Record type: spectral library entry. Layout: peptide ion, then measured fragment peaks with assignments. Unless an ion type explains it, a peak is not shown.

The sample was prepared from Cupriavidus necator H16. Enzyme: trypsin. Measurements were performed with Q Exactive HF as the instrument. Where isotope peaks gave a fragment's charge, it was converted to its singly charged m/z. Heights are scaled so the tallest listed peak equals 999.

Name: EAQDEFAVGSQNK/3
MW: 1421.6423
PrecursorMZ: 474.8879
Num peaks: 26
101.071 315 imm. Q
102.055 96 a1+
120.081 999 imm. F
129.102 230 y1-H2O+
147.114 36 y1+
157.097 57 internal VG
173.092 48 a2+
183.076 56 b2-H2O+
200.104 69 internal AQ
201.087 68 b2+
216.098 46 internal SQ
227.066 47 internal DE-H2O
243.109 47 internal QN
244.093 88 internal QD
244.129 63 y2-NH3+
245.076 95 internal DE
261.156 196 y2+
311.136 92 b3-H2O+
372.188 58 y3-NH3+
392.144 50 internal DEF
426.163 93 b4-H2O+
444.173 52 b4+
515.262 59 y5-H2O+
533.269 502 y5+
555.206 52 b5-H2O+
632.334 80 y6+
Probability: 0.99

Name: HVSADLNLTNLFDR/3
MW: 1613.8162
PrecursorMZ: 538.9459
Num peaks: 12
110.072 863 imm. H
120.082 634 imm. F
175.119 999 y1+
209.141 644 a2+
237.136 760 b2+
437.215 244 y3+
510.231 633 b5+
550.295 234 y4+
623.320 230 b6+
664.346 410 y5+
737.350 356 b7+
765.395 466 y6+
Probability: 0.99

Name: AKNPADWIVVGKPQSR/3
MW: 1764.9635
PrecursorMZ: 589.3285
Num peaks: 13
159.092 230 imm. W
175.119 999 y1+
183.113 181 b2-NH3+
200.141 471 b2+
284.124 350 internal PAD
314.183 355 b3+
487.262 621 y4+
583.284 219 internal PADWI
672.376 661 y6+
771.444 437 y7+
870.512 703 y8+
983.600 193 y9+
1169.663 123 y10+
Probability: 0.99

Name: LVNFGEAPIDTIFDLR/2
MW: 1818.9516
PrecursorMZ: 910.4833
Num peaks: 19
120.081 247 imm. F
175.119 218 y1+
185.165 532 a2+
205.098 47 internal FG
213.160 430 b2+
214.118 103 internal VN
234.123 371 internal NF-CO
258.108 77 internal GEA
262.119 328 internal NF
288.203 999 y2+
319.139 96 internal NFG
327.203 431 b3+
448.185 74 internal NFGE
764.426 184 y6+
879.452 95 y7+
1089.595 984 y9+
1160.629 400 y10+
1346.693 481 y12+
1493.747 66 y13+
Probability: 0.99